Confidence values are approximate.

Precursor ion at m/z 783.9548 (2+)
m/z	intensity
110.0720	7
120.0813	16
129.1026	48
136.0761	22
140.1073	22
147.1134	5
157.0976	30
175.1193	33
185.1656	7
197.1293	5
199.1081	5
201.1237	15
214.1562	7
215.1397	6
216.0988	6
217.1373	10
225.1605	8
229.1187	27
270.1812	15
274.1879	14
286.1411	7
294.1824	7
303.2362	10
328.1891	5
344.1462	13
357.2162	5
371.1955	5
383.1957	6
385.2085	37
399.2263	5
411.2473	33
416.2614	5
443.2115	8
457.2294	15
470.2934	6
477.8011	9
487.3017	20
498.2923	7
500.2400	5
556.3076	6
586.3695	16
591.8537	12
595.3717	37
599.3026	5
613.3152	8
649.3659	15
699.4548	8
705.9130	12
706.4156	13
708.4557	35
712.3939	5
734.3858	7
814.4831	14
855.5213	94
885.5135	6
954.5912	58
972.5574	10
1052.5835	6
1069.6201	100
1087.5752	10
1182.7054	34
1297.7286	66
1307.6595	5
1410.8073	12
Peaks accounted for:
* 1069.6201 = y8+
* 855.5213 = y6+
* 1297.7286 = y10+
* 954.5912 = y7+
* 129.1026 = a2+
* 385.2085 = b4+
* 595.3717 = y4+
* 708.4557 = y5+
* 1182.7054 = y9+
* 175.1193 = y1+
* 411.2473 = y3+
* 157.0976 = b2+
* 229.1187 = internal ID
* 120.0813 = immonium F
* 270.1812 = b3+
* 649.3659 = y10++
* 201.1237 = internal ID-CO
* 457.2294 = internal IDLD
* 274.1879 = y2+
* 344.1462 = internal DLD
* 706.4156 = y11++ isotope
* 705.9130 = y11++
* 591.8537 = y9++
* 1410.8073 = y11+
* 972.5574 = b9+
* 477.8011 = y7++
* 613.3152 = b6+
* 443.2115 = internal DLDV
* 498.2923 = b5+
* 110.0720 = immonium H
* 1052.5835 = y8-NH3+
* 712.3939 = b7+
* 357.2162 = a4+
* 328.1891 = internal VID
Call: GVIDLDVFLK[+56.0262]HVR
Match confidence: probable, 90%
Mods: propionylation on K10 | Molecular formula: C73H119N19O19 | Monoisotopic mass: 1565.8930 Da | Error: +1.3 ppm | Share of listed intensity explained: 77% | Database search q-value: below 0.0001 | Neutral mass: 1565.895 Da | Residues whose order the peaks leave open: G1-V2

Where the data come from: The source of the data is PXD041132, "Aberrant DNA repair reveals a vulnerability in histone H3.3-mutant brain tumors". The sample analysed here came from Homo sapiens. The sample: strain: U2OS; material: cells (histone gel bands from total extract). Proteolysis: trypsin. Spectra were acquired by HCD fragmentation; the instrument was Q Exactive HF.